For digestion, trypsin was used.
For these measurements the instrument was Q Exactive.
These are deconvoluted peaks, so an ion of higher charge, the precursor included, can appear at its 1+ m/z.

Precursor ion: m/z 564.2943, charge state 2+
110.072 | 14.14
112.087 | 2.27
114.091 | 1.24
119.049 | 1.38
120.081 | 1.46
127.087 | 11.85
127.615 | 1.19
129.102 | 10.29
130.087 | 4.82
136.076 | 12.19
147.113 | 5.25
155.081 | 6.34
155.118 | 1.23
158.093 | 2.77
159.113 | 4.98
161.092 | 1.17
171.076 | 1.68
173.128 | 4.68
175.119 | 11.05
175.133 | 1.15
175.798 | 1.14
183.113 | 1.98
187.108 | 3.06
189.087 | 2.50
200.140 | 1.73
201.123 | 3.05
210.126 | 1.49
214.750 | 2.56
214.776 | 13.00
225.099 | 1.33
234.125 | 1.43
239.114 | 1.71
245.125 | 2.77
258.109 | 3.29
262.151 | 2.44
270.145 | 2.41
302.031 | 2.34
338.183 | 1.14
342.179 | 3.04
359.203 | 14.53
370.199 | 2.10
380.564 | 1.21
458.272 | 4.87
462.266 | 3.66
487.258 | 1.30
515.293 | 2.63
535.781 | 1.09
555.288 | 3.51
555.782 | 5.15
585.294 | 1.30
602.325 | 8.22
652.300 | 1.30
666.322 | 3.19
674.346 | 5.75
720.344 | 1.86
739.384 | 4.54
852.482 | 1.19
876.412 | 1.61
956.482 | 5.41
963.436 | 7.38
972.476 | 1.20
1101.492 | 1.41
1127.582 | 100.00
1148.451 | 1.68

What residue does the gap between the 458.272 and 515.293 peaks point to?
The step is 57.021; glycine (G) has residue mass 57.021 and matches it.

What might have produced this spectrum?
TSSLHSGVPSR
Estimated probability: 0.99

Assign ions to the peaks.
y1 = 175.119, y2 = 262.151, y3 = 359.203, y4 = 458.272, y5 = 515.293, y6 = 602.325, y7 = 739.384, y7++ = 370.199, b2 = 189.087, y1-NH3 = 158.093, y2-NH3 = 245.125, y3-NH3 = 342.179, y6-NH3 = 585.294, b2-H2O = 171.076, b3-H2O = 258.109, b7-H2O = 652.300, a2 = 161.092, precursor-H2O++ = 555.288, precursor-NH3++ = 555.782, precursor = 1127.582, int(SLH) = 338.183, imm(H) = 110.072, imm(R-NH3) = 112.087

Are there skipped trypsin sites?
It has none.

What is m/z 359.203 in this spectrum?
That's y3 at m/z 359.203, in other words the last 3 residues (PSR), charge 1+.

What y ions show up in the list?
y1, y2, y3, y4, y5, y6 and y7.

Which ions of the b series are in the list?
b2.